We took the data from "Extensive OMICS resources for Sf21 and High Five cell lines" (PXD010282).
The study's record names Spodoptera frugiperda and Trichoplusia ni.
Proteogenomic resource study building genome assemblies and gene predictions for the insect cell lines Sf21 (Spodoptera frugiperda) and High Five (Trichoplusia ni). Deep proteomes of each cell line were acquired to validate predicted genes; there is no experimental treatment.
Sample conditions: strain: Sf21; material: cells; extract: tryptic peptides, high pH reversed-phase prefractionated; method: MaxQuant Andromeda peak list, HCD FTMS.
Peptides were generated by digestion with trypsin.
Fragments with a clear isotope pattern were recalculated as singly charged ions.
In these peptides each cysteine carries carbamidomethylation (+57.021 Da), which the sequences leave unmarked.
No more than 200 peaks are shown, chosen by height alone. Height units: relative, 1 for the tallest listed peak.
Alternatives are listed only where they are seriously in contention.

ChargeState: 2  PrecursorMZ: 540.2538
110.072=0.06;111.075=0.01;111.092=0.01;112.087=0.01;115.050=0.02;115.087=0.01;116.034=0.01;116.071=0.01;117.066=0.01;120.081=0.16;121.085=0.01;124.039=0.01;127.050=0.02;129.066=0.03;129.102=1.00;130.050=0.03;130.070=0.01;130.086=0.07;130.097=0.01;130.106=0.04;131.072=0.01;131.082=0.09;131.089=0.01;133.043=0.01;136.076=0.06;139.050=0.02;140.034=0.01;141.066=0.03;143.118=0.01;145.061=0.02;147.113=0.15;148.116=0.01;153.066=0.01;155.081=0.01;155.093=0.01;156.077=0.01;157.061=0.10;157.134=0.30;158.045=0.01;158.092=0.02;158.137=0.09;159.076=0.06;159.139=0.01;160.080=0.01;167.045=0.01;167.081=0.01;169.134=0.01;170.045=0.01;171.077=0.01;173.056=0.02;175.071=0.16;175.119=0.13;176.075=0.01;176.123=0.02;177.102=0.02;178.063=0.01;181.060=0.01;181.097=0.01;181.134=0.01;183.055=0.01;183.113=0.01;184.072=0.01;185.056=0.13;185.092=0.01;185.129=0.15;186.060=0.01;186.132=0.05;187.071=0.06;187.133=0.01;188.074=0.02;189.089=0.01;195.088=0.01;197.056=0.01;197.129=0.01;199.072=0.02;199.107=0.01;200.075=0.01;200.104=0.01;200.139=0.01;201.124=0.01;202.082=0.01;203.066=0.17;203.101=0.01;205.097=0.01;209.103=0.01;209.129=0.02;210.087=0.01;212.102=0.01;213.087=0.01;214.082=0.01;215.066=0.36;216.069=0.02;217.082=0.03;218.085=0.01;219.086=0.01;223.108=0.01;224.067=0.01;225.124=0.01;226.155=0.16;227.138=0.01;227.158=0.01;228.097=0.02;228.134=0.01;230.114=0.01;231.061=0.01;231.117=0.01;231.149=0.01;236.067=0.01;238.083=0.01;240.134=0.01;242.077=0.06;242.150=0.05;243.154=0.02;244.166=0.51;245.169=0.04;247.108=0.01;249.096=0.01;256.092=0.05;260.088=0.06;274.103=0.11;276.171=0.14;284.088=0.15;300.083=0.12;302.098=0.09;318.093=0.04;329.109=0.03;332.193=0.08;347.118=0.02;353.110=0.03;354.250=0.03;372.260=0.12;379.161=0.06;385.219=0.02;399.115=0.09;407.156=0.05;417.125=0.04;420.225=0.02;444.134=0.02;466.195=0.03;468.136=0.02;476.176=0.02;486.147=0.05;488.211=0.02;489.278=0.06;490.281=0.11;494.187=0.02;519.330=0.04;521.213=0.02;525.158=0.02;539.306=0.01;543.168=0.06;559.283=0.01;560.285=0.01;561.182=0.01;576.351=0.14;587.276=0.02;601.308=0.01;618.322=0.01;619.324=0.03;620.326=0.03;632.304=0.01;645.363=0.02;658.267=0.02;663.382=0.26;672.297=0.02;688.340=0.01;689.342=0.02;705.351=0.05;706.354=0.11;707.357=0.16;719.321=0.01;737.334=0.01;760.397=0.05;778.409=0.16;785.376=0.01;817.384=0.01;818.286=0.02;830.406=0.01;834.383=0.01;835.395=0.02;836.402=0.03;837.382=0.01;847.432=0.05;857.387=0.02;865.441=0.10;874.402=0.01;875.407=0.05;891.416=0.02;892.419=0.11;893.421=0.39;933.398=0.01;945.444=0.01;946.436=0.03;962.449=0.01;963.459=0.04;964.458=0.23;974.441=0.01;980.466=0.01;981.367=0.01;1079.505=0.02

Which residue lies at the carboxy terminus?
Lysine, written K.

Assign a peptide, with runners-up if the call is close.
(ac)-GDSDSGFKPK, confident, 99%

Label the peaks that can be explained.
immonium F	120.081
immonium F 13C	121.085
y1-H2O	129.102
y1-NH3	130.086
y1	147.113
y1 13C	148.116
a2	187.071
a2 13C	188.074
b2-H2O	197.056
b2	215.066
b2 13C	216.069
y2-H2O	226.155
y2-NH3	227.138
y2-H2O 13C	227.158
DSG-H2O internal	242.077
y2	244.166
y2 13C	245.169
DSG internal	260.088
a3	274.103
b3-H2O	284.088
DSD-H2O internal	300.083
b3	302.098
DSD internal	318.093
y6++	332.193
SDSG internal	347.118
y3-H2O	354.250
y3	372.260
b4-H2O	399.115
DSGF internal	407.156
b4	417.125
SGFK internal	420.225
b5-H2O	486.147
y4	519.330
b6-H2O	543.168
b6	561.182
y5	576.351
y6	663.382
y7-H2O	760.397
y7	778.409
y8-H2O	847.432
y8	865.441
b9	933.398
y9-H2O	962.449
y9	980.466
parent	1079.505

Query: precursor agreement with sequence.
Expected m/z 540.2538; deviation -0.1 ppm.

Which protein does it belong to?
Cytochrome c oxidase assembly factor 3 (LOC118272340, A0A2H1VZG7, Spodoptera frugiperda), residues 2 to 11.

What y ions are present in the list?
y1, y2, y3, y4, y5, y6, y7, y8 and y9.